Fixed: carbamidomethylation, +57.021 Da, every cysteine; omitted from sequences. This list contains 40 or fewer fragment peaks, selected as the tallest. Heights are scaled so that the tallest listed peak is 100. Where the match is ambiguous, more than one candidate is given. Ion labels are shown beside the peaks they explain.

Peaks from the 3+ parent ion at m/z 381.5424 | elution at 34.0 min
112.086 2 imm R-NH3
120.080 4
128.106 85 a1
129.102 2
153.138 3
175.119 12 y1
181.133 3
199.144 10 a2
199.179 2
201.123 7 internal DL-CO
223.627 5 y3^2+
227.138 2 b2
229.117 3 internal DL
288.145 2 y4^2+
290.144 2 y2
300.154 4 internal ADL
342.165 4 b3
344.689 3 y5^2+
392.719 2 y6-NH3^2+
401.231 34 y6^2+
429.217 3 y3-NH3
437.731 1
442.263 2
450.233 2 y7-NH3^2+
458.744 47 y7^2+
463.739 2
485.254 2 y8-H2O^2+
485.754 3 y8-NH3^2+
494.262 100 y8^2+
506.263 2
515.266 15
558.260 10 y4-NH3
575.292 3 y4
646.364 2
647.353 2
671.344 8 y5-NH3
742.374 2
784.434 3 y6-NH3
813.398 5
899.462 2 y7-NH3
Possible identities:
- (+42.01)-LADLIERDR: 99%
Molecular formula: C48H83N15O17
Calculated mass: 1141.6091 Da
Error: -3.3 ppm
Intensity explained: 89%

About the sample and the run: Material from Homo sapiens was analysed. Enzyme used for proteolysis: trypsin. Acquired with HCD fragmentation.